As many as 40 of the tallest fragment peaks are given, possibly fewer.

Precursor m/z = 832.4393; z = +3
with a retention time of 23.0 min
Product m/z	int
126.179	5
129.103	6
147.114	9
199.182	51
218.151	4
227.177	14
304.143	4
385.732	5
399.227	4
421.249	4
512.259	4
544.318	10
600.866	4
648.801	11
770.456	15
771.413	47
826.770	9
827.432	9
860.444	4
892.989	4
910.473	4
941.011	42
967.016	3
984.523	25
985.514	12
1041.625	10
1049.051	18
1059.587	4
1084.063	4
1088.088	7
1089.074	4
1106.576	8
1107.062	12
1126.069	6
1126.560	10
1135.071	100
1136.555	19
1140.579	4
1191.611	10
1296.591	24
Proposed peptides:
- IIGDESPMTARPADSLAPGLEKAR (90%)
Modified residues: none
Molecular formula: C106H179N31O36S
Calculated mass: 2494.2850 Da
Precursor error: +4.4 ppm
Backbone bonds with an ion: 9 of 23
Precursor neutral mass: 2494.296 Da
Residues whose order the peaks leave open: P7-D14, S15-L16, P18-R24
Interpreted peaks: 770.456 y7+, 385.732 y7++, 421.249 y8++, 1041.625 y10+, 941.011 y18++, 984.523 y19++, 1049.051 y20++, 1106.576 y21++, 1135.071 y22++, 1191.611 y23++, 227.177 b2+, 399.227 b4+, 1126.069 y22-H2O++, 1126.560 y22-NH3++, 199.182 a2+, 826.770 parent-NH3+++

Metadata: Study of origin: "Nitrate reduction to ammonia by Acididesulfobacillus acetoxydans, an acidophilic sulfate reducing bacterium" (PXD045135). The biological material was derived from Acididesulfobacillus acetoxydans. The sample: strain: DSM 29876; material: cells; medium: anoxic basal medium with glycerol and yeast extract; time: mid-exponential phase; treatment: sulfate as electron acceptor (20 mM sulfate). Digestion: trypsin. Measured on Orbitrap Exploris 480 (HCD).